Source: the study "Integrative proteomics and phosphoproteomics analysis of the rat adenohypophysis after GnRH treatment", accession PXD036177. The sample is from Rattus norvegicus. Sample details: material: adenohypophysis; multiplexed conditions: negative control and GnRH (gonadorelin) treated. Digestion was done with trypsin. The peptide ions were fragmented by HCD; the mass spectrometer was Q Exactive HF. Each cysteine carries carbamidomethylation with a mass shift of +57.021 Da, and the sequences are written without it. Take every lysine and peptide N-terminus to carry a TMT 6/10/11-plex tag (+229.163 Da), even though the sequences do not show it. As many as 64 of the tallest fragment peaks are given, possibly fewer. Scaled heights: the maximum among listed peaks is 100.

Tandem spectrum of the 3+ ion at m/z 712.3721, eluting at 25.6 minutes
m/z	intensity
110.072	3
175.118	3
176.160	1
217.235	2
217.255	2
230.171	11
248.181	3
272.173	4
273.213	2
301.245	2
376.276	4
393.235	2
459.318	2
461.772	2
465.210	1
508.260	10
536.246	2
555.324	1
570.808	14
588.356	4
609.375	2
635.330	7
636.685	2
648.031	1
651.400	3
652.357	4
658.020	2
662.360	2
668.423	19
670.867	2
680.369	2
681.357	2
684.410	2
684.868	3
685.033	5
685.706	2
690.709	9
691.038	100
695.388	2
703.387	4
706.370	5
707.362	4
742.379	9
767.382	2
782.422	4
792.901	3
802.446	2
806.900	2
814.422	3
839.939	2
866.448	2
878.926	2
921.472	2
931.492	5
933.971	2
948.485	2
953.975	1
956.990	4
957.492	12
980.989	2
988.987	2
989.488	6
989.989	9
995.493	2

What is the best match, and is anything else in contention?
YDGKW[Dioxidation]EVDEM[Oxidation]K
Confidence in the match: very likely, 90%

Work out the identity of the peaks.
376.276 (y1); 652.357 (y3); 767.382 (y4); 866.448 (y5); 995.493 (y6); 814.422 (y9++); 393.235 (b1); 508.260 (b2); 461.772 (b4++); 570.808 (b5++); 635.330 (b6++); 684.868 (b7++); 742.379 (b8++); 806.900 (b9++); 588.356 (y3-CH4SO); 703.387 (y4-CH4SO); 802.446 (y5-CH4SO); 931.492 (y6-CH4SO); 782.422 (y9-CH4SO++); 691.038 (precursor-CH4SO+++); 706.370 (precursor-H2O+++); 230.171 (cleaved tag)

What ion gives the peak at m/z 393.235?
At m/z 393.235: b1, corresponding to the first residue (Y), charge 1+.

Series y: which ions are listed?
y1, y3, y4, y5, y6 and y9.